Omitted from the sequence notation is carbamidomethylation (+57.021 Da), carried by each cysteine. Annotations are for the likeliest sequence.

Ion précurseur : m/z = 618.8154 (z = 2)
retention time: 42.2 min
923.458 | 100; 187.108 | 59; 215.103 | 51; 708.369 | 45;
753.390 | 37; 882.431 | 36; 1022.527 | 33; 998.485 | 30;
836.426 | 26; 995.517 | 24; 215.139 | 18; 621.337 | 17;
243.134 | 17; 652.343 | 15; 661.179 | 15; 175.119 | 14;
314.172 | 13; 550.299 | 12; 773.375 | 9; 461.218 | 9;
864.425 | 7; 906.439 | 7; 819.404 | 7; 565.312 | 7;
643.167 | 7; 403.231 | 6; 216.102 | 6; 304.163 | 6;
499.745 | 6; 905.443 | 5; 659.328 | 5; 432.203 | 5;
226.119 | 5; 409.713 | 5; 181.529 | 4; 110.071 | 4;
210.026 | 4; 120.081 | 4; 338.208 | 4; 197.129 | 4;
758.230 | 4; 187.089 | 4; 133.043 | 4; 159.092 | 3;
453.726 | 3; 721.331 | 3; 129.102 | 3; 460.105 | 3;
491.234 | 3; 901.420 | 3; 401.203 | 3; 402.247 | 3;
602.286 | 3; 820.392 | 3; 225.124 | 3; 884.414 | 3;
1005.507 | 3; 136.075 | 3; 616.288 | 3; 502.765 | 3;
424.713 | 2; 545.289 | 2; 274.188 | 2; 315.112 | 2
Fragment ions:
175.12  y1
304.16  y2
403.23  y3
550.30  y4
621.34  y5
708.37  y6
836.43  y7
923.46  y8
1022.53  y9
215.10  b2
314.17  b3
401.20  b4
819.40  y7-NH3
409.71  y7-H2O++
905.44  y8-H2O
906.44  y8-NH3
1005.51  y9-NH3
502.77  y9-H2O++
187.11  a2
120.08  F immonium
Suggested sequence: DVVSQSAFVER
Probability: 99%
Modified residues: none; Molecular formula: C53H85N15O19; Monoisotopic mass: 1235.6146 Da; Mass error: +1.3 ppm; Matched intensity: 55%; Observed mass: 1235.616 Da; Residues the ladder does not order: D1-V2

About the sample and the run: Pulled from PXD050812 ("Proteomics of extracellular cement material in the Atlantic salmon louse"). The sample originates from Lepeophtheirus salmonis. Experimental condition: material: cement (egg string material); time: adult female; extract: SDS-PAGE gel band at 100 kDa. Enzyme: trypsin. Which instrument and fragmentation? Orbitrap Eclipse and HCD.